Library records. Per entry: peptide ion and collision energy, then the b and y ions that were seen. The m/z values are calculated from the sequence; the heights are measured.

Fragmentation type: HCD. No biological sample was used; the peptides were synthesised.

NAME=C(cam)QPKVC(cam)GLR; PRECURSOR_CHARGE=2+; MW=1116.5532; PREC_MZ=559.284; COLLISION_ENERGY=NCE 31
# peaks
829.471	100 [y7]
415.239	32 [y7²⁺]
289.096	24 [b2]
604.324	14 [y5]
175.119	13 [y1]
505.255	10 [y4]
732.419	7 [y6]
345.224	3 [y3]
943.449	2 [b8]
472.228	2 [b8²⁺]
613.313	2 [b5]
366.713	2 [y6²⁺]
END

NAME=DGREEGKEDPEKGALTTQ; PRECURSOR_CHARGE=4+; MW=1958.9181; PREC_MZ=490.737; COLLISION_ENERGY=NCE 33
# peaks
508.718	100 [b9²⁺]
147.076	95 [y1]
451.204	25 [b8²⁺]
621.765	23 [b11²⁺]
1016.428	17 [b9]
248.124	16 [y2]
587.242	16 [b5]
749.842	15 [b14²⁺]
500.230	14 [b14³⁺]
644.263	13 [b6]
685.813	8 [b12²⁺]
772.358	8 [b7]
714.323	7 [b13²⁺]
806.384	7 [b15²⁺]
537.925	6 [b15³⁺]
386.683	6 [b7²⁺]
901.401	5 [b8]
856.908	5 [b16²⁺]
458.199	4 [b4]
605.290	3 [b17³⁺]
329.157	2 [b3]
END

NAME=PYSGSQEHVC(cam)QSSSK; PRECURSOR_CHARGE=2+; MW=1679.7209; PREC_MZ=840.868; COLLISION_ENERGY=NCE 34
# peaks
696.298	100 [y6]
792.341	89 [y14²⁺]
710.810	82 [y13²⁺]
932.425	66 [y8]
261.123	60 [b2]
1420.612	57 [y13]
886.369	52 [b8]
1333.580	49 [y12]
321.177	47 [y3]
795.367	47 [y7]
1061.468	34 [y9]
985.437	34 [b9]
408.209	34 [y4]
348.155	33 [b3]
147.113	31 [y1]
667.294	30 [y12²⁺]
END

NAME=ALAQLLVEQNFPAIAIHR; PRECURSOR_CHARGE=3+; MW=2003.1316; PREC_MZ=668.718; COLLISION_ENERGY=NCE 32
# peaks
777.473	100 [y7]
185.128	37 [b2]
496.299	21 [y4]
924.541	21 [y8]
389.240	18 [y7²⁺]
1038.584	18 [y9]
497.308	15 [b5]
175.119	13 [y1]
680.420	13 [y6]
648.346	12 [y11²⁺]
610.392	12 [b6]
609.383	11 [y5]
384.224	10 [b4]
312.178	9 [y2]
754.423	8 [y13²⁺]
256.166	7 [b3]
1394.754	6 [y12]
697.881	6 [y12²⁺]
810.965	6 [y14²⁺]
1295.686	5 [y11]
425.262	5 [y3]
462.774	5 [y8²⁺]
END

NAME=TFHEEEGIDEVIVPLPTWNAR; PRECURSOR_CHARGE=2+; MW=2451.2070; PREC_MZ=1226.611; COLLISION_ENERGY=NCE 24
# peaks
954.516	100 [y8]
1498.706	64 [b13]
1053.584	34 [y9]
1399.638	30 [b12]
744.379	24 [y6]
1286.554	22 [b11]
1102.553	19 [y19²⁺]
1166.668	18 [y10]
943.416	16 [b8]
1187.485	11 [b10]
773.310	11 [b6]
1509.806	11 [y13]
1708.843	8 [b15]
1679.911	7 [y15]
1058.443	7 [b9]
1394.779	7 [y12]
644.267	7 [b5]
515.225	7 [b4]
1265.736	7 [y11]
830.332	6 [b7]
386.182	5 [b3]
1808.954	3 [y16]
546.278	3 [y4]
175.119	2 [y1]
360.199	2 [y3]
246.156	2 [y2]
1937.997	2 [y17]
1622.890	2 [y14]
857.463	1 [y7]
END

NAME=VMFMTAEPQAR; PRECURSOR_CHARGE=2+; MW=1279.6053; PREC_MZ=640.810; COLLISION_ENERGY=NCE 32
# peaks
772.395	100 [y7]
1050.504	67 [y9]
471.267	67 [y4]
903.435	60 [y8]
231.116	56 [b2]
671.347	49 [y6]
175.119	42 [y1]
600.310	28 [y5]
378.185	22 [b3]
END

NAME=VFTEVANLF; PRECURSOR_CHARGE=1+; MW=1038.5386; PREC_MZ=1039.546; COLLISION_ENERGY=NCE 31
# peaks
477.234	100 [b4]
247.144	42 [b2]
647.340	38 [b6]
874.467	24 [b8]
END

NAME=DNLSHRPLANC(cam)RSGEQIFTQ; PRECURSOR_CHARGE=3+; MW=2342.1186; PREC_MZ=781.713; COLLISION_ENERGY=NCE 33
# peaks
918.432	100 [b16²⁺]
147.076	97 [y1]
248.124	71 [y2]
854.403	49 [b15²⁺]
974.974	44 [b17²⁺]
1048.508	35 [b18²⁺]
230.077	22 [b2]
723.353	11 [b6]
1000.990	10 [y17²⁺]
909.431	8 [y8]
1099.032	6 [b19²⁺]
395.193	6 [y3]
789.881	5 [b14²⁺]
343.161	5 [b3]
957.474	4 [y16²⁺]
717.855	4 [b12²⁺]
567.252	3 [b5]
613.285	3 [y10²⁺]
END

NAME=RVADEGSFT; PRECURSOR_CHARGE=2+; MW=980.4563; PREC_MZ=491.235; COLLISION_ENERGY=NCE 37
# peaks
715.337	100 [b7]
442.241	83 [b4]
120.066	67 [y1]
628.305	50 [b6]
571.283	30 [b5]
267.134	21 [y2]
862.405	13 [b8]
327.214	8 [b3]
256.177	4 [b2]
286.145	3 [b5²⁺]
358.172	1 [b7²⁺]
314.656	1 [b6²⁺]
END

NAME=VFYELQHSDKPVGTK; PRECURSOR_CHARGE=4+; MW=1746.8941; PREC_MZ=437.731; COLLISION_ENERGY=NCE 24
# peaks
501.260	100 [y13³⁺]
669.854	85 [y12²⁺]
605.333	57 [y11²⁺]
550.282	41 [y14³⁺]
751.386	23 [y13²⁺]
247.144	14 [b2]
484.762	14 [y9²⁺]
501.303	10 [y5]
548.791	9 [y10²⁺]
968.516	5 [y9]
147.113	5 [y1]
629.398	5 [y6]
305.182	4 [y3]
403.891	4 [y11³⁺]
251.155	4 [y5²⁺]
831.457	3 [y8]
652.334	3 [b5]
416.232	3 [y8²⁺]
446.905	2 [y12³⁺]
248.160	2 [y2]
END

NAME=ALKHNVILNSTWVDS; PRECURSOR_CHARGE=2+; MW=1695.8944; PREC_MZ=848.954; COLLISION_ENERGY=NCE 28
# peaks
596.346	100 [b11²⁺]
796.433	82 [b14²⁺]
689.385	56 [b12²⁺]
738.920	48 [b13²⁺]
776.478	47 [b7]
663.394	41 [b6]
889.562	40 [b8]
1003.605	25 [b9]
1191.684	24 [b11]
506.225	22 [y4]
320.145	16 [y3]
1377.764	16 [b12]
185.128	12 [b2]
564.325	12 [b5]
221.077	11 [y2]
END